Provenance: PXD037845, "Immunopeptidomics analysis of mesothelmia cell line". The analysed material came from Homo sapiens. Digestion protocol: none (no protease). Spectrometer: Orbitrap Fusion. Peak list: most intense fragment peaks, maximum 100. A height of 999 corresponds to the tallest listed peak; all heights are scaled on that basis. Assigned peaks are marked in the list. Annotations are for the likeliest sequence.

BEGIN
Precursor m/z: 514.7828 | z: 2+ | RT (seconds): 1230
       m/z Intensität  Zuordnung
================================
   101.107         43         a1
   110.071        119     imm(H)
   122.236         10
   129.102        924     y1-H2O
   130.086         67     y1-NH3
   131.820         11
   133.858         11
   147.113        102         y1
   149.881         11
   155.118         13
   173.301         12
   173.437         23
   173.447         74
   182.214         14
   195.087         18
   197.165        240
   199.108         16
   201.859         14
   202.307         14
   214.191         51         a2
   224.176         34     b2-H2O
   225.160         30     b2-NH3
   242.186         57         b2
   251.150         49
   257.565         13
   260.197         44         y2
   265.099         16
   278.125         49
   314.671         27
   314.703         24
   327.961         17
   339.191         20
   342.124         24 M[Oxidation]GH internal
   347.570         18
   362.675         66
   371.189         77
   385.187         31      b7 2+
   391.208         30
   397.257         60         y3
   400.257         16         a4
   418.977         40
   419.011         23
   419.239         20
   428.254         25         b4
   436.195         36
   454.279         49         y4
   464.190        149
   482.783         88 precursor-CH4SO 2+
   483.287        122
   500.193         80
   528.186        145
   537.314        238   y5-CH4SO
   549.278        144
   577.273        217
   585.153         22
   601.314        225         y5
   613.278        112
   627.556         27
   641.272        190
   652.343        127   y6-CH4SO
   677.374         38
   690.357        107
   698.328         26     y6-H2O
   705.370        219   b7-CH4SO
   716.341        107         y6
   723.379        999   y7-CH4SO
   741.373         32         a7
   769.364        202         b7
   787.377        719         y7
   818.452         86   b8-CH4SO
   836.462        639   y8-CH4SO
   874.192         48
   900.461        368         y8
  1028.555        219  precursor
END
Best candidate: KIADM[Oxidation]GHLK (confidence 99%)
Modifications: oxidation on M5 | Molecular formula: C44H77N13O13S | Calculated monoisotopic mass: 1027.5485 Da | Explained intensity: 71% | Protein match: Proliferating cell nuclear antigen (PCNA, P12004) | Protein positions: 240-248 | Organism: Homo sapiens